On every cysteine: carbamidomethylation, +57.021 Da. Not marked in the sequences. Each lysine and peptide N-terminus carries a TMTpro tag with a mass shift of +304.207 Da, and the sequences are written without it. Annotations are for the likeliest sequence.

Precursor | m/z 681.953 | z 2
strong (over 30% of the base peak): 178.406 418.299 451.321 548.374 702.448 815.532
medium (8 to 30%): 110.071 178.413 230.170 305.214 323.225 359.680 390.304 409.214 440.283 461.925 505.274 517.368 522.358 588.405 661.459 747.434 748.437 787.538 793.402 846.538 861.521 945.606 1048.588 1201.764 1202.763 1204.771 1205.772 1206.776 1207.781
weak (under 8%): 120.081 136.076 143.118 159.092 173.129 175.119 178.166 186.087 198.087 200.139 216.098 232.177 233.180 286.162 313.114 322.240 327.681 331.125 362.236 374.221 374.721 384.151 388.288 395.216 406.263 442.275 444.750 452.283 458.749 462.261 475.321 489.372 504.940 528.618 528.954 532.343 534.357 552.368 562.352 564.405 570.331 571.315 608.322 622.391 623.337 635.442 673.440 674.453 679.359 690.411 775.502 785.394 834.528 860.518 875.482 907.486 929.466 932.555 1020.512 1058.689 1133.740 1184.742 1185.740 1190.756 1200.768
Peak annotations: 305.214 cleaved tag, 390.304 a1+, 418.299 b1+, 451.321 y1+, 489.372 a2+, 517.368 b2+, 548.374 y2+, 588.405 b3+, 661.459 y3+, 673.440 prec-NH3++, 674.453 a4+, 702.448 b4+, 775.502 y4+, 787.538 a5+, 815.532 b5+, 846.538 y5+, 945.606 y6+
First choice: LVANLPK
How sure: 99%
Calculated monoisotopic mass: 1361.8892 Da
Backbone bonds with an ion: 6 of 6
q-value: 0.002
Protein match: Kit ligand (KITLG, P21583)
Protein positions: 43-49
Organism: Homo sapiens
Measured neutral mass: 1361.891 Da
Stretches of unproven order: none

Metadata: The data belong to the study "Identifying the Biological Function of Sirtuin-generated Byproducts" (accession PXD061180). In terms of species, the sample is from Homo sapiens. Sample conditions: strain: HCT116; material: cell lysate; extract: soluble fraction after 48-58 °C heat gradient; multiplexed treatments: water control, O-acetyl-ADP-ribose, ADP-ribose, nicotinamide, NAD, AMP (1 mM each). Protease used: trypsin. Fragmentation was carried out by HCD, with Orbitrap Fusion Lumos as the instrument.